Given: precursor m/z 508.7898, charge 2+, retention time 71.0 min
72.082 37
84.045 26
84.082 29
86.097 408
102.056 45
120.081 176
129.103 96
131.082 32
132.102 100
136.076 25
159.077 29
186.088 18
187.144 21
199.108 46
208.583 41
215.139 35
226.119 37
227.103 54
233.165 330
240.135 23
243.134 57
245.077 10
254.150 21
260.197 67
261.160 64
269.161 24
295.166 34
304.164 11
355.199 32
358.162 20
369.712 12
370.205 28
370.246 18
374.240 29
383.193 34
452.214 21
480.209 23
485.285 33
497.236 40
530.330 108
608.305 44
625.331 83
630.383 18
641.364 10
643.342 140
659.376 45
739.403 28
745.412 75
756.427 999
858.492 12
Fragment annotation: 756.43 = y(7), 86.10 = imm. L/I, 233.17 = a(2), 120.08 = imm. F, 643.34 = b(6), 530.33 = y(5), 132.10 = y(1), 625.33 = b(6)-H2O, 260.20 = y(2), 261.16 = b(2), 227.10 = PE internal, 199.11 = PE-CO internal, 102.06 = imm. E, 659.38 = y(6), 497.24 = PEGVN internal, 72.08 = imm. V, 383.19 = PEGV internal, 374.24 = y(3), 84.08 = imm. K-NH3, 370.21 = y(7)-NH3++, 739.40 = y(7)-NH3, 84.05 = imm. E-H2O, 369.71 = y(7)-H2O++, 641.36 = y(6)-H2O
Ranking:
1) FLPEGVNKL | 0.90
Molecular formula: C48H77N11O13
Bond coverage: 6 of 8
Source protein: Terminal nucleotidyltransferase 5C (TENT5C, Q5VWP2)
Position in protein: 119-127
Organism: Homo sapiens
Neutral mass: 1015.565 Da
Order not fixed by the main ion series: F1-L2, G5-V6

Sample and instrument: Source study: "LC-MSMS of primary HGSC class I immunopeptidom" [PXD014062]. Origin (species): Homo sapiens. Conditions of this sample: material: ovarian tumor tissue; clinical group: high-grade serous ovarian carcinoma; extract: MHC class I immunoprecipitated peptides (W6/32). No protease was added before measurement. MS instrument: Q Exactive HF.